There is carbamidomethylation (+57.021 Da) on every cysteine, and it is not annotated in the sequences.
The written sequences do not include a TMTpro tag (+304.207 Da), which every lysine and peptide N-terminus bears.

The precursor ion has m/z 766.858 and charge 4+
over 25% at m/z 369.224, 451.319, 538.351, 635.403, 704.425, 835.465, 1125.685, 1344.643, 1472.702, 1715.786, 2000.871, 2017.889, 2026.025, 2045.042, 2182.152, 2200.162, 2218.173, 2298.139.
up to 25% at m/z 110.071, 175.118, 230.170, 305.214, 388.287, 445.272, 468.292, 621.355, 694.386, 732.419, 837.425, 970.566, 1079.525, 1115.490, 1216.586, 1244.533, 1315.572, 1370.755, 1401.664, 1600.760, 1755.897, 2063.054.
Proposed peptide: STQSENQHQGAQDTSDLMS[Phospho]PSK, probability 0.99
Modified residues: phosphorylation on S19 | Elemental formula: C109[13C]14H201N32[15N]4O50PS | Calculated monoisotopic mass: 3063.4102 Da | Explained intensity: 42% | Backbone bonds with an ion: 12 of 21 | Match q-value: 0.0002 | Source protein: Integrator complex subunit 10 (Ints10, Q8K2A7) | Measured neutral mass: 3063.403 Da | Order taken from the database: S1-Q3, S4-E5, N6-Q7, T14-S19
Matched peaks:
y1+ 451.319
y2+ 538.351
y3+ 635.403
b3+ 621.355
b5+ 837.425
b7+ 1079.525
b8+ 1216.586
b9+ 1344.643
b10+ 1401.664
b11+ 1472.702
b12+ 1600.760
b13+ 1715.786
y4-H3PO4+ 704.425
y5-H3PO4+ 835.465
b16-H2O+ 2000.871
imm. H 110.071
cleaved tag 305.214

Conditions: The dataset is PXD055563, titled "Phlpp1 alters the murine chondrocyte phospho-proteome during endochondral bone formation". Taxon: Mus musculus. Experimental condition: material: chondrocytes; extract: phosphopeptide enriched (Fe-NTA); fraction: 11. The digesting enzyme was trypsin. The mass spectrometer used for acquisition was Orbitrap Fusion Lumos.